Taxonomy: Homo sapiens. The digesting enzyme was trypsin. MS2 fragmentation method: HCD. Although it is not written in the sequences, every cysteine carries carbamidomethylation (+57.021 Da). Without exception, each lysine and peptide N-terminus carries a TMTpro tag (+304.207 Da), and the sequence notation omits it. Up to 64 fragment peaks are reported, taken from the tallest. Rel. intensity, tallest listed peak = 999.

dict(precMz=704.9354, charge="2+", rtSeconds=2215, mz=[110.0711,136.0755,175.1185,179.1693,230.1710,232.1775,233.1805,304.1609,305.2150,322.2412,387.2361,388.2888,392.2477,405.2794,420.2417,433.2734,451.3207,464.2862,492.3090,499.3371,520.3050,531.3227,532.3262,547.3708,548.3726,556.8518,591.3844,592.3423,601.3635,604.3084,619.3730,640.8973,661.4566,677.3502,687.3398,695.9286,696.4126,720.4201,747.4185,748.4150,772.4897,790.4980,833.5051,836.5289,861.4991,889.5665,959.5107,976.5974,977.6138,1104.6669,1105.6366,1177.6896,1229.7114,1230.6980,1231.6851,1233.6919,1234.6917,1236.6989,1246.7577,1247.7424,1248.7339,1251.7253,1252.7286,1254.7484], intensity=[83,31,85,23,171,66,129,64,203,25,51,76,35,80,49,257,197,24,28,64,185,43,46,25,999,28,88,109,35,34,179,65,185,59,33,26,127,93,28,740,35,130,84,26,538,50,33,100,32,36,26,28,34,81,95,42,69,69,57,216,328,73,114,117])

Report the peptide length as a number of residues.
It contains 7 residues.

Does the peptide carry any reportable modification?
No modification to report.

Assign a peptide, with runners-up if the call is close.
{"QSVELPK": "almost certain, 99%"}

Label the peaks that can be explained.
y1 451.3207, y2 548.3726, y3 661.4566, y4 790.4980, y5 889.5665, y6 976.5974, b1 433.2734, b2 520.3050, b3 619.3730, b4 748.4150, b5 861.4991, y4-H2O 772.4897, y4-NH3 2+ 387.2361, b3-H2O 601.3635, a1 405.2794, a2 492.3090, a4 720.4201, a5 833.5051, prec-H2O 2+ 695.9286, cleaved tag 305.2150

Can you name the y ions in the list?
y1, y2, y3, y4, y5 and y6.

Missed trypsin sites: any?
No.

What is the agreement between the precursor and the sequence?
Calculation gives m/z 704.9364, hence an error of -1.4 ppm.

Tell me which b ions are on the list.
b1, b2, b3, b4 and b5.